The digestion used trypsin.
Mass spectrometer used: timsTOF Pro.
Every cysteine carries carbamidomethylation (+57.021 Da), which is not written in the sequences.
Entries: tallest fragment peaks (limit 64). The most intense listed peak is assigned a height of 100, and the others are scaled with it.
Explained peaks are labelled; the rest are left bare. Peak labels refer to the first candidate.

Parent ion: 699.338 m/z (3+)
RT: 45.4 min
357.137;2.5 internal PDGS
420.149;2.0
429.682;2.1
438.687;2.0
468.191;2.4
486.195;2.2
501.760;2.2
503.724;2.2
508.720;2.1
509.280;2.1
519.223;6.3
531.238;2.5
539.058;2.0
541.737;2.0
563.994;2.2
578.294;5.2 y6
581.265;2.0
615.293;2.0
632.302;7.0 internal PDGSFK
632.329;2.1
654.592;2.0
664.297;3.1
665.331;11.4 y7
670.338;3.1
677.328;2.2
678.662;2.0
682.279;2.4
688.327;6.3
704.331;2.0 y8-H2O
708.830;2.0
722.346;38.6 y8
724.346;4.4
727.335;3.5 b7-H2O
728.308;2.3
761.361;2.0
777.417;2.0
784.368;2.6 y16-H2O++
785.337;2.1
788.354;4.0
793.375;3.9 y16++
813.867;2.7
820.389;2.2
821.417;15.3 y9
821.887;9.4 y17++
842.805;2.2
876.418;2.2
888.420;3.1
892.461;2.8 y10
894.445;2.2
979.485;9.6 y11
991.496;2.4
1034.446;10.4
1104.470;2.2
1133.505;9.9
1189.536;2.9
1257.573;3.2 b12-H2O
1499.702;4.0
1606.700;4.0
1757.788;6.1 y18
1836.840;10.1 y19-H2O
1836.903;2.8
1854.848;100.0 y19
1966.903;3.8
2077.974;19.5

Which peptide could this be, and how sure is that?
* QLPDGSFKEDSAVGSSGMVGK, 0.99

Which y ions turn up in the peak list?
y6, y7, y8, y9, y10, y11, y16, y17, y18 and y19.